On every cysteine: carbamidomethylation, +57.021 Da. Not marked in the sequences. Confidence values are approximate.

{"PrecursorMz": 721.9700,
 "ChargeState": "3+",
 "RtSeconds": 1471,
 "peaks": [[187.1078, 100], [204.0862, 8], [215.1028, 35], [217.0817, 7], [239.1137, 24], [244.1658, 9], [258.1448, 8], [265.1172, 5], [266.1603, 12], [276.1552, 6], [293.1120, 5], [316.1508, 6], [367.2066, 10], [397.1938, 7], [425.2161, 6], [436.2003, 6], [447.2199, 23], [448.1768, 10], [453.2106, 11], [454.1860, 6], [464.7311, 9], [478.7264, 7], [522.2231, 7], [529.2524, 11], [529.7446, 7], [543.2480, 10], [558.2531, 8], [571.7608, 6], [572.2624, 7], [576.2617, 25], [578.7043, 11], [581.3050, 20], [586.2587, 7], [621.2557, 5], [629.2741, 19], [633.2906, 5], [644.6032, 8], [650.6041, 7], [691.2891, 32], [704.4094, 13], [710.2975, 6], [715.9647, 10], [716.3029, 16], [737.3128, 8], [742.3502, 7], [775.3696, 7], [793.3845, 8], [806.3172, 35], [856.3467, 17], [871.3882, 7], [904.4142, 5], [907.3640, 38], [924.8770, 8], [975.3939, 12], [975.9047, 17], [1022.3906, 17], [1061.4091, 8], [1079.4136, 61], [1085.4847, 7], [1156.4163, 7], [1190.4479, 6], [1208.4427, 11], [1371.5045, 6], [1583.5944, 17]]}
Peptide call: DVTHKPDYEGDTDDEGNEK
Posterior probability: 99%
Also possible: none in contention
Mass error: +0.3 ppm | Bond coverage: 14 of 18 | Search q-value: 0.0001 | Protein match: Kinase, NEK (GL50803_005489, A8B355) | Protein positions: 227-245 | Organism: Giardia intestinalis | Measured neutral mass: 2162.888 Da
What each peak is: a(2) 187.1078; b(2) 215.1028; int DT 217.0817; int TH 239.1137; y(2)-H2O 258.1448; int YE-CO 265.1172; int HK 266.1603; y(2) 276.1552; int YE 293.1120; b(3) 316.1508; int THK 367.2066; b(7)^2 397.1938; a(4) 425.2161; y(4) 447.2199; b(4) 453.2106; y(8)^2 454.1860; b(8)^2 478.7264; b(9)^2 543.2480; y(5)-H2O 558.2531; b(10)^2 571.7608; b(10)^2 M+1 572.2624; y(5) 576.2617; b(5) 581.3050; b(11)^2 629.2741; y(17)^3 650.6041; y(6) 691.2891; prec-H2O^3 715.9647; prec-H2O^3 M+1 716.3029; b(13)^2 737.3128; b(7)-H2O 775.3696; b(7) 793.3845; y(7) 806.3172; y(15)^2 856.3467; y(8) 907.3640; y(16)^2 924.8770; y(17)^2 975.3939; y(9) 1022.3906; y(10)-H2O 1061.4091; y(10) 1079.4136; b(9) 1085.4847; y(11)-H2O 1190.4479; y(11) 1208.4427; y(12) 1371.5045; y(14) 1583.5944

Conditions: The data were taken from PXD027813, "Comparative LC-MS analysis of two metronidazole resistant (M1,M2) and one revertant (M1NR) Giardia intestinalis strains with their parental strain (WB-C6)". The sample derives from Giardia lamblia ATCC 50803. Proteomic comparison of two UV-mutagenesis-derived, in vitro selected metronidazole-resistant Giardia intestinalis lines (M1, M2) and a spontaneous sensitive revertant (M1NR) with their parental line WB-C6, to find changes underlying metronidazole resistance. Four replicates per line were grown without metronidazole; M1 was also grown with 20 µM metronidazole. The sample: material: trophozoite cells; medium: TYI-S-33; strain: WB-C6; genotype: parental, metronidazole sensitive. Enzyme: trypsin. The mass spectrometer used was Q Exactive Plus, with HCD as the fragmentation method.